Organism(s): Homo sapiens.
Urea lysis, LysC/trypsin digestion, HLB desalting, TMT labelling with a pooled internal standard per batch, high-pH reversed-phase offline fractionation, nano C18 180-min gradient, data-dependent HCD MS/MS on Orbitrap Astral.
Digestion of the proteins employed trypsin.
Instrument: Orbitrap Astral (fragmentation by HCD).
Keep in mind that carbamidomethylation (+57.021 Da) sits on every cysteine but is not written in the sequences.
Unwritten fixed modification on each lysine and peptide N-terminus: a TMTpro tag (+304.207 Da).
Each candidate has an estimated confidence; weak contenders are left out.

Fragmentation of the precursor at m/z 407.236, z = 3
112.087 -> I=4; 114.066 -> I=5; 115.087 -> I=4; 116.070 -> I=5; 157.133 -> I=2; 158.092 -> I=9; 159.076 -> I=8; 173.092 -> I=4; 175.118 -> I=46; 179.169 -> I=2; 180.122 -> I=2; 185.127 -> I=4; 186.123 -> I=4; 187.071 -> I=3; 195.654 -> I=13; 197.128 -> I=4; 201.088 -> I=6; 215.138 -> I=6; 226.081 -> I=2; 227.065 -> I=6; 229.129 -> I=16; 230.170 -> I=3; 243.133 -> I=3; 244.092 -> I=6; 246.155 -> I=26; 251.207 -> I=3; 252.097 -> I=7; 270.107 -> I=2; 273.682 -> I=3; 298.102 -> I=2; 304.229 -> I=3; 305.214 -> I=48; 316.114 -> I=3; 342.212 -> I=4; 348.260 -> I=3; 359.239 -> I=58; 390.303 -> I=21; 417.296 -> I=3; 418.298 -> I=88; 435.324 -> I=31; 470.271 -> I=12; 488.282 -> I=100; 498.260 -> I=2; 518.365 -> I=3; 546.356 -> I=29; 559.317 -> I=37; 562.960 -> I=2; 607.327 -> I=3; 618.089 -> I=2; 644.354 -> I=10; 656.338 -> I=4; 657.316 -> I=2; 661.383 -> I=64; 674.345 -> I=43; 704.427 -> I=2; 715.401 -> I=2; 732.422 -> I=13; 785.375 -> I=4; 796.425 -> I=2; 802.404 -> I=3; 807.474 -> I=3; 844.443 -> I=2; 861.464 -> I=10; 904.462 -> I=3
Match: LQDAEIAR
Reliability: confident
Modifications: only the fixed ones; Calculated mass: 1218.6893 Da; Matched intensity: 85%; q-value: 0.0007; Source protein: Protein S100-A6 (S100A6, P06703); Order not fixed by the main ion series: none
Fragment ions: R-17 immonium (112.087), internal IA-28 (157.133), y1-17 (158.092), internal DA-28 (159.076), internal AE-28 (173.092), y1 (175.118), y3(2+) (180.122), internal IA (185.127), internal DA (187.071), internal AE (201.088), internal EI-28 (215.138), y2-17 (229.129), internal EI (243.133), internal QD (244.092), y2 (246.155), internal DAE-18 (298.102), whole tag (305.214), internal DAE (316.114), y3-17 (342.212), y3 (359.239), a1 (390.303), b1 (418.298), y4-18 (470.271), y4 (488.282), a2 (518.365), b2 (546.356), y5 (559.317), b3-17 (644.354), y6-18 (656.338), y6-17 (657.316), b3 (661.383), y6 (674.345), a4 (704.427), b4 (732.422), y7-17 (785.375), y7 (802.404), b5-17 (844.443), b5 (861.464)